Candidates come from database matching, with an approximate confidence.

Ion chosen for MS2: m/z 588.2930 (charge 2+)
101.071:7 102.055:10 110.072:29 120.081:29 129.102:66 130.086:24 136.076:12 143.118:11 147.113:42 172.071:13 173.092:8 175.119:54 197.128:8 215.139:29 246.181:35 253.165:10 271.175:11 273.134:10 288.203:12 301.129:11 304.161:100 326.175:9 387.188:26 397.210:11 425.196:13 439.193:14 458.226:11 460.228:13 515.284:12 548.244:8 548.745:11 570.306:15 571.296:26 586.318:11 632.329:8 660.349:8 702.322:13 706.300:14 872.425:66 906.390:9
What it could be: {"LRNEFPDER": "95%"}
Mods: none | Calculated mass: 1174.5731 Da | Intensity explained: 34% | Taxon: Mus musculus | Measured neutral mass: 1174.571 Da
Fragment ions: immonium E = 102.055, immonium F = 120.081, y1 = 175.119, b2-NH3 = 253.165, y2 = 304.161, b5 = 660.349, b7 = 872.425, y7 = 906.390

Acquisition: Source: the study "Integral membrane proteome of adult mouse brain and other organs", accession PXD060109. Sample species: Mus musculus. Sample details: genotype: wild type; material: lung; extract: integral membrane fraction (carbonate-extracted); time: adult. Digestion was done with trypsin.